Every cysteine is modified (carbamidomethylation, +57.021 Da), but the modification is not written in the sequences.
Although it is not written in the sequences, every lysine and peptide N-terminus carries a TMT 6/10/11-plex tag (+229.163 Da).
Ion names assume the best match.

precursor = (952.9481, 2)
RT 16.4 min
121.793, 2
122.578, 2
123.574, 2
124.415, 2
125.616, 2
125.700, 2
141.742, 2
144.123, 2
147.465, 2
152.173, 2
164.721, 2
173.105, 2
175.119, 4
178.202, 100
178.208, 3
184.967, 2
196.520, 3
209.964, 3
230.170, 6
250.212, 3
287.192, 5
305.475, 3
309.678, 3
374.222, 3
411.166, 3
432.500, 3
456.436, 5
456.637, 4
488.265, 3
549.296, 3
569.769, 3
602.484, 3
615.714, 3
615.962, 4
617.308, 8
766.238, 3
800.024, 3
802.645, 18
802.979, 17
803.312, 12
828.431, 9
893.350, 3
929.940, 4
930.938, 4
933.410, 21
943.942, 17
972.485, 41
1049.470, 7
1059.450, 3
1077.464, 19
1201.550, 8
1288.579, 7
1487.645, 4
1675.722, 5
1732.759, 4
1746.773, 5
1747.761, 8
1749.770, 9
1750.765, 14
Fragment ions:
175.119 y1
828.431 y10
972.485 y12
1201.550 y15
287.192 b1
374.222 b2
488.265 b4
617.308 b5
933.410 b9
1077.464 b11
1487.645 b17
1059.450 b11-H2O
1049.470 a11
943.942 precursor-H2O 2+
230.170 intact tag
Proposed sequence: GSGGESGGDGSPGGAGATAAR [very strong, 99%]
Mass error: -0.3 ppm
Share of listed intensity explained: 35%
Backbone bonds with an ion: 9 of 20
Protein: Membrane-associated progesterone receptor component 2 (Pgrmc2, Q80UU9)
Residues: 14-34
Precursor neutral mass: 1903.882 Da
Residues whose order the peaks leave open: G7-D9, G10-S11, P12-A17, T18-A20

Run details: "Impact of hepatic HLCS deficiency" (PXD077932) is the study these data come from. In terms of species, the sample is from Mus musculus. Sample conditions: run type: fraction series; material: liver; genotype: Hlcs floxed; time: 24 h fasted; tmt mix: eGFP-injected control and iCre-injected Hlcs liver knockout; fraction: 21. Proteins were cut into peptides with trypsin. MS/MS on Orbitrap Fusion Lumos, fragmentation by HCD.